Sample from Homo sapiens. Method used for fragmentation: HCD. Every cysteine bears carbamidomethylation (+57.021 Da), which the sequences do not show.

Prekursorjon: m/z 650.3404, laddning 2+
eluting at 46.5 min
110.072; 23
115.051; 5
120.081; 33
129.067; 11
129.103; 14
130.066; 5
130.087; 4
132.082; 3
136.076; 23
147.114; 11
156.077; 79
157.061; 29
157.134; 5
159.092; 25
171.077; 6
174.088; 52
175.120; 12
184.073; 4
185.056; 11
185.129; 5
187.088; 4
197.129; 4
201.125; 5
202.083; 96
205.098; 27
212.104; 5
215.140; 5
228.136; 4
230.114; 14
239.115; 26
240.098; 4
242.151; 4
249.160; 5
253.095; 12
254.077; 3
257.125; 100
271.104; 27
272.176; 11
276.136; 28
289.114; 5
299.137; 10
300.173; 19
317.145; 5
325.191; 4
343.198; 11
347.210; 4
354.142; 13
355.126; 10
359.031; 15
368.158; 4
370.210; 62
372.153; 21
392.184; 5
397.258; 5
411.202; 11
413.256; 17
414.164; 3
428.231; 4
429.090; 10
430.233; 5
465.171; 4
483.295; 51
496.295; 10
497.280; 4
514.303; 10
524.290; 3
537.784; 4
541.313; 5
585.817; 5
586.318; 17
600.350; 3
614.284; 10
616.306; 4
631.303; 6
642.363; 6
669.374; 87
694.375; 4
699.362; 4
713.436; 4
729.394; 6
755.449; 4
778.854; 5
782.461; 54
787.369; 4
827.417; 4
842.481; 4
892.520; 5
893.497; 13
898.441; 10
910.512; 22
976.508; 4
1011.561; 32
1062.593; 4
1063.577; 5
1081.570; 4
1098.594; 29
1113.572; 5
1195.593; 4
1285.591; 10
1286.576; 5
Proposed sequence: NSSTQLWLITH
Assignment confidence: 99%
Other contenders: nothing close
Calculated monoisotopic mass: 1298.6619 Da
Mass error: +3.3 ppm
Protein match: Activin receptor type-1-like (ACVRL1, P37023)
Location: 268-278
Species: Homo sapiens
Observed mass: 1298.666 Da
Residues the ladder does not order: N1-S2
Assignments: 110.072 immonium H, 156.077 y1, 159.092 immonium W, 174.088 a2, 184.073 b2-H2O, 185.056 b2-NH3, 197.129 internal-IT-H2O, 202.083 b2, 212.104 internal-TQ-H2O, 215.140 internal-IT, 230.114 internal-TQ, 239.115 y2-H2O, 242.151 internal-QL, 257.125 y2, 271.104 b3-H2O, 272.176 internal-LW-CO, 289.114 b3, 299.137 internal-STQ-H2O, 300.173 internal-LW, 317.145 internal-STQ, 325.191 internal-TQL-H2O, 343.198 internal-TQL, 370.210 y3, 372.153 b4-H2O, 413.256 internal-LWL, 428.231 internal-QLW, 430.233 internal-STQL, 483.295 y4, 497.280 y8-H2O(2+), 514.303 internal-WLIT, 541.313 internal-QLWL, 614.284 b6-NH3, 631.303 b6, 669.374 y5, 782.461 y6, 892.520 y7-H2O, 893.497 y7-NH3, 910.512 y7, 1011.561 y8, 1081.570 y9-NH3, 1098.594 y9